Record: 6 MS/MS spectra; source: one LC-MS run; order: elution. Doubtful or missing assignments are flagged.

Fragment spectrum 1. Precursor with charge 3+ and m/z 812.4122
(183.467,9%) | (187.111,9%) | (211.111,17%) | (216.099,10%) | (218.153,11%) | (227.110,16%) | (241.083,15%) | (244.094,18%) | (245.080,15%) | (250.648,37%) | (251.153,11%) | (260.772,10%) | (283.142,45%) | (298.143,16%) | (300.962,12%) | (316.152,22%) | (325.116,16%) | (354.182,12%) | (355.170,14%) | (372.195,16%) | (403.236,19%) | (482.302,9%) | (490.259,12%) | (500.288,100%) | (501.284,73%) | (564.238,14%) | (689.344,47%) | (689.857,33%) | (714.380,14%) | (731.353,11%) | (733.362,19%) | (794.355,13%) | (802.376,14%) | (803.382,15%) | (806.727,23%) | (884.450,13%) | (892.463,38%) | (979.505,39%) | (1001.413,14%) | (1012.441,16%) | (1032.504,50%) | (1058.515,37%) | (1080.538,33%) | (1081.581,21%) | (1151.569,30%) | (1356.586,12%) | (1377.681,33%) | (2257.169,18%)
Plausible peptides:
1) NEKPTQSVSSPEATSGSTGSVEKK (prob. 90%)
Explained intensity: 39% | Order not shown by the fragments: N1-E2, P4-V8, P11-E12, G16-K24
Peak labels:
(183.467,9%) = none | (187.111,9%) = none | (211.111,17%) = none | (216.099,10%) = a2 | (218.153,11%) = none | (227.110,16%) = none | (241.083,15%) = none | (244.094,18%) = b2 | (245.080,15%) = none | (250.648,37%) = none | (251.153,11%) = none | (260.772,10%) = none | (283.142,45%) = none | (298.143,16%) = none | (300.962,12%) = none | (316.152,22%) = int. SVE | (325.116,16%) = none | (354.182,12%) = b3-18 | (355.170,14%) = none | (372.195,16%) = b3 | (403.236,19%) = none | (482.302,9%) = none | (490.259,12%) = y10^2 | (500.288,100%) = none | (501.284,73%) = none | (564.238,14%) = none | (689.344,47%) = y14^2 | (689.857,33%) = none | (714.380,14%) = none | (731.353,11%) = none | (733.362,19%) = none | (794.355,13%) = none | (802.376,14%) = none | (803.382,15%) = none | (806.727,23%) = precursor-17^3 | (884.450,13%) = b8 | (892.463,38%) = y9 | (979.505,39%) = y10 | (1001.413,14%) = none | (1012.441,16%) = none | (1032.504,50%) = y21^2 | (1058.515,37%) = b10 | (1080.538,33%) = y11 | (1081.581,21%) = none | (1151.569,30%) = y12 | (1356.586,12%) = none | (1377.681,33%) = y14 | (2257.169,18%) = none

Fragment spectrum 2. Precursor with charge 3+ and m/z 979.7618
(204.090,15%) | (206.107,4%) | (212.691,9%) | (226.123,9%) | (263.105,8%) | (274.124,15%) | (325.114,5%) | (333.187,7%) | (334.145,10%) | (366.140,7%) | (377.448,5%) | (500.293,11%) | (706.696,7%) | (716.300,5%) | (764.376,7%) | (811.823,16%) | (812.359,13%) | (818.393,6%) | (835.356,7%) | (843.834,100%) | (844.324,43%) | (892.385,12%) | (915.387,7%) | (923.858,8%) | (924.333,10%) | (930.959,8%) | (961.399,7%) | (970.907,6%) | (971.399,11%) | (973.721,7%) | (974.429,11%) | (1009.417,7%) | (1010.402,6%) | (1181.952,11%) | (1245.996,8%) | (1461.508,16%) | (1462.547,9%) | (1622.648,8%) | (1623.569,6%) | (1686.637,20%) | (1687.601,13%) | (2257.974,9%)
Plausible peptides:
1) FDALKDDDSGDHDQNEENSTQKDGEK (prob. 60%)
2) anything else (prob. 40%)
Peak labels:
(204.090,15%) = none | (206.107,4%) = none | (212.691,9%) = none | (226.123,9%) = none | (263.105,8%) = b2 | (274.124,15%) = none | (325.114,5%) = none | (333.187,7%) = none | (334.145,10%) = b3 | (366.140,7%) = none | (377.448,5%) = none | (500.293,11%) = none | (706.696,7%) = none | (716.300,5%) = b13^2 | (764.376,7%) = none | (811.823,16%) = none | (812.359,13%) = none | (818.393,6%) = none | (835.356,7%) = none | (843.834,100%) = none | (844.324,43%) = none | (892.385,12%) = y24^3 | (915.387,7%) = none | (923.858,8%) = none | (924.333,10%) = none | (930.959,8%) = none | (961.399,7%) = none | (970.907,6%) = none | (971.399,11%) = none | (973.721,7%) = none | (974.429,11%) = none | (1009.417,7%) = y18^2 | (1010.402,6%) = none | (1181.952,11%) = y21^2 | (1245.996,8%) = y22^2 | (1461.508,16%) = none | (1462.547,9%) = none | (1622.648,8%) = none | (1623.569,6%) = none | (1686.637,20%) = none | (1687.601,13%) = none | (2257.974,9%) = none

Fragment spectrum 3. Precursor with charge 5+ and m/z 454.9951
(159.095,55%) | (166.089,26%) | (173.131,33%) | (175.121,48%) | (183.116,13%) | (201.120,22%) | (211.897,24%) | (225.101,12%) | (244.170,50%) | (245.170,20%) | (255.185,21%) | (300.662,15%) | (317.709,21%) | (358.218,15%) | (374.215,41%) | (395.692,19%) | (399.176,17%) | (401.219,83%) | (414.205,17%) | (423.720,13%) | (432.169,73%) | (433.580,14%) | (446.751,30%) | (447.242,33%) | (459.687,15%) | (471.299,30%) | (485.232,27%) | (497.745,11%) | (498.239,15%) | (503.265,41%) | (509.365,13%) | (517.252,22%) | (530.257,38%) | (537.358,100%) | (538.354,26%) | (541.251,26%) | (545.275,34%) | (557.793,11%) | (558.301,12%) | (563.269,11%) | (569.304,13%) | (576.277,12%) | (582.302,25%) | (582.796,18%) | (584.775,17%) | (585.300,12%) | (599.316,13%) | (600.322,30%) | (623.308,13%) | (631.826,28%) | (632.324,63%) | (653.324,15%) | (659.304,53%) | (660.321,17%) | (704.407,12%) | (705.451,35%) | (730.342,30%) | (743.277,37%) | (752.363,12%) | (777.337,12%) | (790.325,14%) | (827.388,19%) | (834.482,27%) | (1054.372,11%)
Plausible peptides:
1) C(cam)RDPHHDYC(cam)EDWPEAQR (prob. 90%)
Explained intensity: 22% | Order not shown by the fragments: C1-D3, P4-D7, Y8-D11, A15-Q16
Peak labels:
(159.095,55%) = Imm-W | (166.089,26%) = none | (173.131,33%) = none | (175.121,48%) = y1 | (183.116,13%) = none | (201.120,22%) = none | (211.897,24%) = none | (225.101,12%) = none | (244.170,50%) = none | (245.170,20%) = none | (255.185,21%) = none | (300.662,15%) = y5^2 | (317.709,21%) = none | (358.218,15%) = none | (374.215,41%) = y3 | (395.692,19%) = none | (399.176,17%) = none | (401.219,83%) = none | (414.205,17%) = none | (423.720,13%) = none | (432.169,73%) = b3 | (433.580,14%) = none | (446.751,30%) = none | (447.242,33%) = none | (459.687,15%) = b7^2 | (471.299,30%) = none | (485.232,27%) = none | (497.745,11%) = none | (498.239,15%) = none | (503.265,41%) = y4 | (509.365,13%) = none | (517.252,22%) = none | (530.257,38%) = none | (537.358,100%) = none | (538.354,26%) = none | (541.251,26%) = none | (545.275,34%) = none | (557.793,11%) = none | (558.301,12%) = none | (563.269,11%) = none | (569.304,13%) = none | (576.277,12%) = none | (582.302,25%) = y5-18 | (582.796,18%) = none | (584.775,17%) = none | (585.300,12%) = none | (599.316,13%) = none | (600.322,30%) = y5 | (623.308,13%) = none | (631.826,28%) = none | (632.324,63%) = none | (653.324,15%) = none | (659.304,53%) = none | (660.321,17%) = none | (704.407,12%) = none | (705.451,35%) = none | (730.342,30%) = none | (743.277,37%) = b11^2 | (752.363,12%) = none | (777.337,12%) = none | (790.325,14%) = none | (827.388,19%) = none | (834.482,27%) = none | (1054.372,11%) = none
Probably co-isolated: VARPLPAEEPER (3+, m/z 455.26): 401.22: y3, 537.36: b5, 659.30: y5, 705.45: b7, 730.34: y6

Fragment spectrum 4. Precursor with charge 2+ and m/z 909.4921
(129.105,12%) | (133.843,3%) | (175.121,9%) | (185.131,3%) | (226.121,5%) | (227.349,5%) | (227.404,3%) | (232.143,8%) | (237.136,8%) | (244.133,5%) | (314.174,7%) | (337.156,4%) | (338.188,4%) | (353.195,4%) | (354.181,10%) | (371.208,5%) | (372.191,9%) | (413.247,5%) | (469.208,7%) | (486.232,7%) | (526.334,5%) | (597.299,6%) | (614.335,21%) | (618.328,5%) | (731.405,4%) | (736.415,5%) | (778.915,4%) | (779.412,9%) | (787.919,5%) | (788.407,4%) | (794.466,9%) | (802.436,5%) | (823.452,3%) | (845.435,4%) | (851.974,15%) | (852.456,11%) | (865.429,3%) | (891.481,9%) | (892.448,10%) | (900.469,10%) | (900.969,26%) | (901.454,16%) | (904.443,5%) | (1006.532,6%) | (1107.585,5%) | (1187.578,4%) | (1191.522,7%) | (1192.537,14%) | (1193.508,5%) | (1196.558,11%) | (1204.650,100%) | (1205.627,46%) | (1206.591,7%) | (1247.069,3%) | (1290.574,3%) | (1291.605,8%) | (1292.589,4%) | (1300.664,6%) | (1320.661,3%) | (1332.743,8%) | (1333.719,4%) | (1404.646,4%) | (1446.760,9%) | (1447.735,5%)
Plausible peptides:
1) DKQNKPTGFALGSIEGR (prob. 99%)
Explained intensity: 53% | Order not shown by the fragments: G8-F9, G12-E15
Peak labels:
(129.105,12%) = none | (133.843,3%) = none | (175.121,9%) = y1 | (185.131,3%) = int. AL | (226.121,5%) = b2-18 | (227.349,5%) = none | (227.404,3%) = none | (232.143,8%) = y2 | (237.136,8%) = none | (244.133,5%) = b2 | (314.174,7%) = none | (337.156,4%) = none | (338.188,4%) = none | (353.195,4%) = none | (354.181,10%) = b3-18 | (371.208,5%) = int. KQN | (372.191,9%) = b3 | (413.247,5%) = none | (469.208,7%) = b4-17 | (486.232,7%) = b4 | (526.334,5%) = none | (597.299,6%) = b5-17 | (614.335,21%) = b5 | (618.328,5%) = y6 | (731.405,4%) = y7 | (736.415,5%) = none | (778.915,4%) = y15-18^2 | (779.412,9%) = y15-17^2 | (787.919,5%) = y15^2 | (788.407,4%) = none | (794.466,9%) = none | (802.436,5%) = y8 | (823.452,3%) = none | (845.435,4%) = none | (851.974,15%) = y16^2 | (852.456,11%) = none | (865.429,3%) = none | (891.481,9%) = none | (892.448,10%) = none | (900.469,10%) = precursor-18^2 | (900.969,26%) = precursor-17^2 | (901.454,16%) = none | (904.443,5%) = none | (1006.532,6%) = y10 | (1107.585,5%) = y11 | (1187.578,4%) = none | (1191.522,7%) = none | (1192.537,14%) = none | (1193.508,5%) = none | (1196.558,11%) = none | (1204.650,100%) = y12 | (1205.627,46%) = none | (1206.591,7%) = none | (1247.069,3%) = none | (1290.574,3%) = none | (1291.605,8%) = none | (1292.589,4%) = none | (1300.664,6%) = none | (1320.661,3%) = none | (1332.743,8%) = y13 | (1333.719,4%) = none | (1404.646,4%) = none | (1446.760,9%) = y14 | (1447.735,5%) = none

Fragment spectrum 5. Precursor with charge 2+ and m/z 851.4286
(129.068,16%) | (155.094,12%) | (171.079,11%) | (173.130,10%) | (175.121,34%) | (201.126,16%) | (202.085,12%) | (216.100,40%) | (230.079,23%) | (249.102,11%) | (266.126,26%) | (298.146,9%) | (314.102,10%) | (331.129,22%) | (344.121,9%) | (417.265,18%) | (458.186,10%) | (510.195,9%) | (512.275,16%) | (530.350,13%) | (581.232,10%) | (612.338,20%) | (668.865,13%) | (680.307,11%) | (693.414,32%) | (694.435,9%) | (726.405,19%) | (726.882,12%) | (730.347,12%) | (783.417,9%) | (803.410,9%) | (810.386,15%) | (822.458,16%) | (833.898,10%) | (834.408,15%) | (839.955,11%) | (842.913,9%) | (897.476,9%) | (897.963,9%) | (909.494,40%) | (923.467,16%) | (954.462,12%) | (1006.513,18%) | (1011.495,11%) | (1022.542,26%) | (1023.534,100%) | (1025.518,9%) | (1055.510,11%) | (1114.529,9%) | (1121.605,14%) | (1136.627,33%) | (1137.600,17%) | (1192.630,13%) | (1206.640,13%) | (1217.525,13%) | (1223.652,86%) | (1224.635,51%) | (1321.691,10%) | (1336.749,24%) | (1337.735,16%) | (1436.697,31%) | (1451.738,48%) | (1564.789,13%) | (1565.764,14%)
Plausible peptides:
1) HQDEAVVLSYVNGDR (prob. 99%)
Explained intensity: 20% | Order not shown by the fragments: S9-D14
Peak labels:
(129.068,16%) = none | (155.094,12%) = none | (171.079,11%) = none | (173.130,10%) = none | (175.121,34%) = y1 | (201.126,16%) = none | (202.085,12%) = none | (216.100,40%) = none | (230.079,23%) = none | (249.102,11%) = b2-17 | (266.126,26%) = b2 | (298.146,9%) = none | (314.102,10%) = none | (331.129,22%) = none | (344.121,9%) = none | (417.265,18%) = none | (458.186,10%) = none | (510.195,9%) = b4 | (512.275,16%) = none | (530.350,13%) = none | (581.232,10%) = b5 | (612.338,20%) = none | (668.865,13%) = none | (680.307,11%) = b6 | (693.414,32%) = none | (694.435,9%) = none | (726.405,19%) = none | (726.882,12%) = none | (730.347,12%) = none | (783.417,9%) = none | (803.410,9%) = none | (810.386,15%) = y7 | (822.458,16%) = none | (833.898,10%) = none | (834.408,15%) = none | (839.955,11%) = none | (842.913,9%) = precursor-17^2 | (897.476,9%) = none | (897.963,9%) = none | (909.494,40%) = none | (923.467,16%) = y8 | (954.462,12%) = none | (1006.513,18%) = none | (1011.495,11%) = none | (1022.542,26%) = y9 | (1023.534,100%) = none | (1025.518,9%) = none | (1055.510,11%) = none | (1114.529,9%) = none | (1121.605,14%) = y10 | (1136.627,33%) = none | (1137.600,17%) = none | (1192.630,13%) = y11 | (1206.640,13%) = none | (1217.525,13%) = none | (1223.652,86%) = none | (1224.635,51%) = none | (1321.691,10%) = y12 | (1336.749,24%) = none | (1337.735,16%) = none | (1436.697,31%) = y13 | (1451.738,48%) = none | (1564.789,13%) = y14 | (1565.764,14%) = none

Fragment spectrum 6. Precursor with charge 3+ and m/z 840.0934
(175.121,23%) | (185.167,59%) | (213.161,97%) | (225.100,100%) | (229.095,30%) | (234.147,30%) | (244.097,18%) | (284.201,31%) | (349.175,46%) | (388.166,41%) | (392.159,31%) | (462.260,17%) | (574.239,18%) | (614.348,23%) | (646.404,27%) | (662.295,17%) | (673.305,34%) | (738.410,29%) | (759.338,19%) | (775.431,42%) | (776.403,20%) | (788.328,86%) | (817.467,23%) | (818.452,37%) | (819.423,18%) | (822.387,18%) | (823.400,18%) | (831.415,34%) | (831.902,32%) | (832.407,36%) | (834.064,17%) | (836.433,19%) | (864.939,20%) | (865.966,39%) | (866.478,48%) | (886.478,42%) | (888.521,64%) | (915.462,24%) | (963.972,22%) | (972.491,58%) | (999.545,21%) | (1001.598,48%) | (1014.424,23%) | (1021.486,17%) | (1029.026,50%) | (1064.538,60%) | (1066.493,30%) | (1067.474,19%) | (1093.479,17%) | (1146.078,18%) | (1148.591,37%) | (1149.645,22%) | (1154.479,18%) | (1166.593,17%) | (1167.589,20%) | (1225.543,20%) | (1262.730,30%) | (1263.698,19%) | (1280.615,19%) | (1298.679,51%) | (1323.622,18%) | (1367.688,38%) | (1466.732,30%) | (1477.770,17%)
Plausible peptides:
1) SHYADVDPENQNFLLESNLGKK (prob. 90%)
Explained intensity: 28% | Order not shown by the fragments: S1-H2, A4-D5, P8-E9, N10-Q11, N12-F13, S17-K22
Peak labels:
(175.121,23%) = none | (185.167,59%) = none | (213.161,97%) = none | (225.100,100%) = b2 | (229.095,30%) = none | (234.147,30%) = none | (244.097,18%) = none | (284.201,31%) = none | (349.175,46%) = none | (388.166,41%) = b3 | (392.159,31%) = none | (462.260,17%) = none | (574.239,18%) = b5 | (614.348,23%) = none | (646.404,27%) = y6 | (662.295,17%) = none | (673.305,34%) = b6 | (738.410,29%) = none | (759.338,19%) = b13^2 | (775.431,42%) = y7 | (776.403,20%) = none | (788.328,86%) = b7 | (817.467,23%) = none | (818.452,37%) = none | (819.423,18%) = none | (822.387,18%) = none | (823.400,18%) = none | (831.415,34%) = none | (831.902,32%) = none | (832.407,36%) = none | (834.064,17%) = precursor-18^3 | (836.433,19%) = none | (864.939,20%) = none | (865.966,39%) = y15^2 | (866.478,48%) = none | (886.478,42%) = none | (888.521,64%) = y8 | (915.462,24%) = none | (963.972,22%) = none | (972.491,58%) = none | (999.545,21%) = none | (1001.598,48%) = y9 | (1014.424,23%) = b9 | (1021.486,17%) = none | (1029.026,50%) = none | (1064.538,60%) = none | (1066.493,30%) = none | (1067.474,19%) = none | (1093.479,17%) = none | (1146.078,18%) = none | (1148.591,37%) = none | (1149.645,22%) = none | (1154.479,18%) = none | (1166.593,17%) = none | (1167.589,20%) = none | (1225.543,20%) = none | (1262.730,30%) = y11 | (1263.698,19%) = none | (1280.615,19%) = none | (1298.679,51%) = none | (1323.622,18%) = none | (1367.688,38%) = none | (1466.732,30%) = none | (1477.770,17%) = none

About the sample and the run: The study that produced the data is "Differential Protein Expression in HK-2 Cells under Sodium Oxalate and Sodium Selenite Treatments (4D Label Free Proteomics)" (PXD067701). The biological source of the sample is Homo sapiens. Conditions of this sample: strain: HK-2; material: cells. Proteolysis: trypsin. Acquisition: HCD on Q Exactive.